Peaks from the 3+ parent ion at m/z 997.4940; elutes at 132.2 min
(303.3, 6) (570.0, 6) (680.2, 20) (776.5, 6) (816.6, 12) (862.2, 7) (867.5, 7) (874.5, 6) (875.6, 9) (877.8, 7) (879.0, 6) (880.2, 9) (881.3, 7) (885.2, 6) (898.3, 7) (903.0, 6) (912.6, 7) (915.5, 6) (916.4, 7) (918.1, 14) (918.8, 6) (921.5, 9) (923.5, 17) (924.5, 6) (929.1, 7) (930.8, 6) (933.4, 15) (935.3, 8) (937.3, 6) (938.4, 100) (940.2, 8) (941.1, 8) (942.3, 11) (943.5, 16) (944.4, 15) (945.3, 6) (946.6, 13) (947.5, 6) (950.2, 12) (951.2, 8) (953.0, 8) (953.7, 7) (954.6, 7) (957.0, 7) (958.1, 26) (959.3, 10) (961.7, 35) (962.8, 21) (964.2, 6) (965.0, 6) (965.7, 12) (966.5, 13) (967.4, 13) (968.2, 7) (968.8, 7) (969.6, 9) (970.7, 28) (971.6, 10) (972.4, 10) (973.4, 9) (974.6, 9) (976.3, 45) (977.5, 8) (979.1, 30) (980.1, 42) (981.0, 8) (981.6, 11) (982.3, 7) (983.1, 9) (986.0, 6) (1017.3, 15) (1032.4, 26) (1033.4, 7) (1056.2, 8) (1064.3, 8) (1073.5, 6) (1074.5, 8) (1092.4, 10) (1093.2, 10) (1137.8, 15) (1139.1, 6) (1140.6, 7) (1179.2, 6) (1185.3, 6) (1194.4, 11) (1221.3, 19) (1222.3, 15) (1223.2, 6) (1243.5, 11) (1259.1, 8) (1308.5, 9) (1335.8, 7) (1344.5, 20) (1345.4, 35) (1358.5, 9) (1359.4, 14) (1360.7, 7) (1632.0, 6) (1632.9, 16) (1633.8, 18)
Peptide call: [TMT6plex]-FAC[Carbamidomethyl]NGTVIEHPEYGEVIQLQGDQR as its M+1 isotope
Confidence: toss-up, 50%
Other contenders: [TMT6plex]-FAC[Carbamidomethyl]NGTVIEHPEYGEVIQ[Deamidated]LQGDQR (long shot, 25%); [TMT6plex]-FAC[Carbamidomethyl]NGTVIEHPEYGEVIQLQ[Deamidated]GDQR (long shot, 15%); another sequence or form (long shot, 10%)
Observed mass: 2989.460 Da (M+1 peak)
Fragment annotation for the leading candidate:
| m/z | ion |
|---|---|
| 303.3 | y2 |
| 1632.0 | y14 |
| 816.6 | y14²⁺ |
| 885.2 | y15²⁺ |
| 979.1 | b7 |
| 1092.4 | b8 |
| 1358.5 | b10 |
| 680.2 | b10²⁺ |
| 874.5 | b13²⁺ |
| 903.0 | b14²⁺ |
| 967.4 | b15²⁺ |
| 1017.3 | b16²⁺ |
| 1073.5 | b17²⁺ |
| 1137.8 | b18²⁺ |
| 1194.4 | b19²⁺ |
| 1344.5 | b22²⁺ |
| 1074.5 | b8-H2O |

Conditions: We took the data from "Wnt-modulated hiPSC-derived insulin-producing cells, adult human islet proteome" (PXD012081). Derived from Homo sapiens. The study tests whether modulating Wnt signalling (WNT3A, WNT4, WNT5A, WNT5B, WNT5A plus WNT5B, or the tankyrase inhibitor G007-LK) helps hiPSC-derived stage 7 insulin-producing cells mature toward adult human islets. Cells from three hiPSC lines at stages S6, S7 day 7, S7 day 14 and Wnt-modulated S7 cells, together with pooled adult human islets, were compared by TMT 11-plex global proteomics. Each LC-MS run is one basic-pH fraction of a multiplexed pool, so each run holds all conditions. Conditions of this sample: run type: fraction series; material: hiPSC-derived pancreatic endocrine cells and adult pancreatic islets (mixed in TMT pool); extract: basic pH reversed-phase peptide fraction. The protease used was trypsin. The mass spectrometer used was Orbitrap Fusion, with CID as the fragmentation method. Fragment masses are of low resolution, good to about 0.5 m/z.